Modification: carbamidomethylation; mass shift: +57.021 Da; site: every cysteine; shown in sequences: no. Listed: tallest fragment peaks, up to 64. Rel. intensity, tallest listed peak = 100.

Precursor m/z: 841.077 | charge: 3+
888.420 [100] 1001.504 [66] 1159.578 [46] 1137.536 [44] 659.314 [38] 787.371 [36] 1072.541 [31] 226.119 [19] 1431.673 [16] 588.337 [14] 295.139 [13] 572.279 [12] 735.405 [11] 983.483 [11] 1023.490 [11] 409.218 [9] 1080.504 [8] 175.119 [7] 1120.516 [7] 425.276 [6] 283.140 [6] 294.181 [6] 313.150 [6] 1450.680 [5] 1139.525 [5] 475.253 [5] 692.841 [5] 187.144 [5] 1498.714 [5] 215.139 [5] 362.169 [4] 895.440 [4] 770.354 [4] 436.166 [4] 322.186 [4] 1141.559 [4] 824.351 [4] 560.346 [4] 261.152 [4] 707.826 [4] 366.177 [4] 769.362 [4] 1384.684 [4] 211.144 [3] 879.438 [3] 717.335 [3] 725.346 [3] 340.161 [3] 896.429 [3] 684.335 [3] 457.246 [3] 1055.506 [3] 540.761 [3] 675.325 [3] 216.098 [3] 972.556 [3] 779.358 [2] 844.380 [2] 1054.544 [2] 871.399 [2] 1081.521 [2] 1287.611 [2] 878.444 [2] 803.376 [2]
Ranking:
- YPTLLFCQGGPQSALTQSYSFR	0.99
Modified residues: only the fixed ones; Formula: C114H169N29O34S; Theoretical neutral mass: 2520.2107 Da; Share of listed intensity explained: 90%; Bond coverage: 19 of 21; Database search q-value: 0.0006; Source protein: Dipeptidyl aminopeptidase/acylaminoacyl peptidase (SAMN05444388_111135, A0A1M5THK4); Residues: 403-424; Neutral mass: 2520.209 Da; Residues whose order the peaks leave open: Y1-T3
Interpreted peaks: 175.119: y1, 187.144: int(TL-CO), 215.139: int(TL), 216.098: int(QS), 226.119: int(PQ), 283.140: int(GPQ), 295.139: int(PQS-H2O), 313.150: int(PQS), 322.186: y2, 340.161: int(QGGP), 362.169: b3, 409.218: y3, 425.276: int(PTLL), 436.166: int(FCQ), 457.246: b4-H2O, 475.253: b4, 560.346: a5, 572.279: y4, 588.337: b5, 659.314: y5, 684.335: y12-NH3²⁺, 692.841: y12²⁺, 735.405: b6, 769.362: y6-H2O, 770.354: y6-NH3, 787.371: y6, 871.399: y7-NH3, 888.420: y7, 895.440: b7, 983.483: y8-H2O, 1001.504: y8, 1023.490: b8, 1054.544: y9-H2O, 1055.506: y9-NH3, 1072.541: y9, 1080.504: b9, 1120.516: b10-NH3, 1137.536: b10, 1141.559: y10-H2O, 1159.578: y10, 1287.611: y11, 1384.684: y12, 1431.673: b13-H2O, 1498.714: y14

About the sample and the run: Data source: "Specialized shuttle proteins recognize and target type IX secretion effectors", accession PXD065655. Source species: Flavobacterium johnsoniae. Sample details: strain: CJ1827 (streptomycin-resistant derivative of ATCC 17061); material: cell lysate; medium: Casitone Yeast Extract (CYE); extract: anti-GFP co-immunoprecipitation after DSSO cross-linking. Protease: trypsin. MS/MS acquired on Q Exactive Plus. Multiply charged fragments may be listed at their singly charged m/z, since the data were charge-deconvoluted.